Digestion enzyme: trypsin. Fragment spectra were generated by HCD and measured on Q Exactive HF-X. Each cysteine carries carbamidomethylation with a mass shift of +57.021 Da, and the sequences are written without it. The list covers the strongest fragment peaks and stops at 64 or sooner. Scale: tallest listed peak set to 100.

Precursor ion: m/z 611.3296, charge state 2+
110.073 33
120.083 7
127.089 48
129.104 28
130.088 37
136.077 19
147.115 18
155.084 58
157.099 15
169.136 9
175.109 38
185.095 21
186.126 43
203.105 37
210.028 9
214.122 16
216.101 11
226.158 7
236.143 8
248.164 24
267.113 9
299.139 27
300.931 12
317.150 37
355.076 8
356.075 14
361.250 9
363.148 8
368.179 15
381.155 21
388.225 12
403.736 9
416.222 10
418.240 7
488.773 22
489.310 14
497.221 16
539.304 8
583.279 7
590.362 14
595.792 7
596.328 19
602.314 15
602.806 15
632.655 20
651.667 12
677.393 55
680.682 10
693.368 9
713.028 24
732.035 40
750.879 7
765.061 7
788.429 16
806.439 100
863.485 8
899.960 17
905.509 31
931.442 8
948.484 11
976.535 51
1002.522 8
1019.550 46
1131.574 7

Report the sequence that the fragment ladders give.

The uncharged mass of the precursor at m/z 611.3296 (2+) is 1220.645 Da.

y ions read from the C-terminal end; the starting point is water plus a proton (19.018):
y1 147.115: +128.097 = K
y2 248.164: +101.049 = T
y3 361.250: +113.086 = L/I
y 489.310: +128.060 = a gap consistent with Q, or A + G
y 590.362: +101.052 = T
y 677.393: +87.031 = S
y 806.439: +129.046 = E
y 905.509: +99.070 = V
y 1019.550: +114.041 = N
Step from the final y ion to the whole peptide (MH+): 202.10 = perhaps T + T

From the N-terminus, the b series, with one proton (1.007) as its origin:
b2 203.105: +202.098 = perhaps T + T
b3 317.150: +114.045 = N
b4 416.222: +99.072 = V

Together the steps give (202.098 Da)NVEST(128.060 Da)LTK, with each open stretch written as its mass. Mass does not tell L from I, so L stands for either.

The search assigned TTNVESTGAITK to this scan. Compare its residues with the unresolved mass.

202.098 Da is TT, whose residues add up to 202.095.
128.060 Da is GA, whose residues add up to 128.059.
The whole peptide comes to 1220.625 Da, against 1220.645 measured.

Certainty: almost certain, 99%
Fragment matches: 129.10 y1-H2O; 130.09 y1-NH3; 147.12 y1; 175.11 a2; 185.10 b2-H2O; 186.13 int. NV-CO; 203.11 b2; 214.12 int. NV; 216.10 int. TN; 248.16 y2; 299.14 b3-H2O; 317.15 b3; 361.25 y3; 388.23 a4; 416.22 b4; 489.31 y5; 590.36 y6; 677.39 y7; 788.43 y8-H2O; 806.44 y8; 905.51 y9; 1002.52 y10-NH3; 1019.55 y10